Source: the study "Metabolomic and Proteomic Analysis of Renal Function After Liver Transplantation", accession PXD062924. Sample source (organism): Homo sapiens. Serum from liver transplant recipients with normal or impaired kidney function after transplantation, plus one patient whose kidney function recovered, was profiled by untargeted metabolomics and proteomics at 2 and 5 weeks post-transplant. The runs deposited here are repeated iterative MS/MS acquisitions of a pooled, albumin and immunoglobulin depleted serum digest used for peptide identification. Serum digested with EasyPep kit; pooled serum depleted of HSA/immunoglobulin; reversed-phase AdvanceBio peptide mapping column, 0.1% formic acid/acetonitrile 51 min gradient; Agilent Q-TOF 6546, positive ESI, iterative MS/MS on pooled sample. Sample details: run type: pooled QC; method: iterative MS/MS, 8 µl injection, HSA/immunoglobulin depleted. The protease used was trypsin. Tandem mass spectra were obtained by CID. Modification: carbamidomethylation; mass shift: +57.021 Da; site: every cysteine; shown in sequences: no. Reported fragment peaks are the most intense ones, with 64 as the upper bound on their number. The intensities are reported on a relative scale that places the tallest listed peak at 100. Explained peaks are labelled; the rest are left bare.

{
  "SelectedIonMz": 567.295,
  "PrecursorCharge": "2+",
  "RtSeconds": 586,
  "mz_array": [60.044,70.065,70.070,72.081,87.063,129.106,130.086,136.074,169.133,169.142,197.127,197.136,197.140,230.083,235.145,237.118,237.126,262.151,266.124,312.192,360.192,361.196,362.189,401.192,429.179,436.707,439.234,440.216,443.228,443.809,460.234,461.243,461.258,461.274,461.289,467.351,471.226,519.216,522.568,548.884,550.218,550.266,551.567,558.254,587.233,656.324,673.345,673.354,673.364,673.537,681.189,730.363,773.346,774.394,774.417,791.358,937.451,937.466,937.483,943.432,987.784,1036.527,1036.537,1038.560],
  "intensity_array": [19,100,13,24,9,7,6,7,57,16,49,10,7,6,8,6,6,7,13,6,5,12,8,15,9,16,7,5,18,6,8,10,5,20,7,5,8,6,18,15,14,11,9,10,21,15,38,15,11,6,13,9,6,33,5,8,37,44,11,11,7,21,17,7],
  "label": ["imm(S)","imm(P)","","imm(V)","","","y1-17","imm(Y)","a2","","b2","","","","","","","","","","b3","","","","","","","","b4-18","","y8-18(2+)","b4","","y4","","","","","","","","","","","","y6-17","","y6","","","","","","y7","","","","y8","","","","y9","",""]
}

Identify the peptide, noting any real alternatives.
{"PVYTPDQSVK": "99%"}

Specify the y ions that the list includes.
y4, y6, y7, y8 and y9.

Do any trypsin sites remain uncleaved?
None.

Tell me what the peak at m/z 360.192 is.
m/z 360.192: b3, the first 3 residues (PVY), charge 1+.

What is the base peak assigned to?
Ion: imm(P). m/z: 70.065. Corresponds to the immonium ion of proline.